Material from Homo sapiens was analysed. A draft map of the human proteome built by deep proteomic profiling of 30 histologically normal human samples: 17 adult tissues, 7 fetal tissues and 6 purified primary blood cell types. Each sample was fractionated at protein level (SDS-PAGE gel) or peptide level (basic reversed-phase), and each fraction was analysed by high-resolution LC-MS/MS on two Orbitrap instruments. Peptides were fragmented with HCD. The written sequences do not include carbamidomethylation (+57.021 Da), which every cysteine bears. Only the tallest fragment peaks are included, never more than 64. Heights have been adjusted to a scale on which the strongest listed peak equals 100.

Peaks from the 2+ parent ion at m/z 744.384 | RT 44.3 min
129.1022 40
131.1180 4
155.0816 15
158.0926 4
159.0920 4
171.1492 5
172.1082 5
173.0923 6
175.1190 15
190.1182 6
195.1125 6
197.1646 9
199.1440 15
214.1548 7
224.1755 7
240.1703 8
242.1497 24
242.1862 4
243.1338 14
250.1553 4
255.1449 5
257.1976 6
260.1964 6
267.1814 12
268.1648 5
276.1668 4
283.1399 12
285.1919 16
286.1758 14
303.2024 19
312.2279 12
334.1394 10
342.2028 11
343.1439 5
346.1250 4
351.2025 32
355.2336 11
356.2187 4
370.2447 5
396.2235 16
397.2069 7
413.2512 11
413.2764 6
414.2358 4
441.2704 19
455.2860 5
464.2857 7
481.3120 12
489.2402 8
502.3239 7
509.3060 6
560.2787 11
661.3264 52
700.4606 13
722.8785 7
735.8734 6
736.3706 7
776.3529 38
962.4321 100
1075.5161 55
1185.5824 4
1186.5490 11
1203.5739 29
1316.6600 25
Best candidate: [Carbamyl]-KLQIWDTAGQER, toss-up, 55% / [Carbamyl]-KIQLWDTAGQER, long shot, 20% / [Carbamyl]-KLQLWDTAGQER, long shot, 20%
Neutral mass: 1486.753 Da
Fragment matches, assuming the first: y8 at 962.4321; y9 at 1075.5161; y6 at 661.3264; y7 at 776.3529; y10 at 1203.5739; y11 at 1316.6600; int. LQ at 242.1497; b2 at 285.1919; b3-NH3 at 396.2235; y1 at 175.1190; int. TA-H2O at 155.0816; b2-H2O at 267.1814; int. LQI at 355.2336; y10-NH3 at 1186.5490; y5 at 560.2787; b3 at 413.2512; y4 at 489.2402; precursor-NH3^2 isotope at 736.3706; int. LQ-CO at 214.1548; int. TA at 173.0923; b4-NH3 at 509.3060; a2 at 257.1976; precursor-NH3^2 at 735.8734; b1 at 172.1082; b2-NH3 at 268.1648; Imm-W at 159.0920; y1-NH3 at 158.0926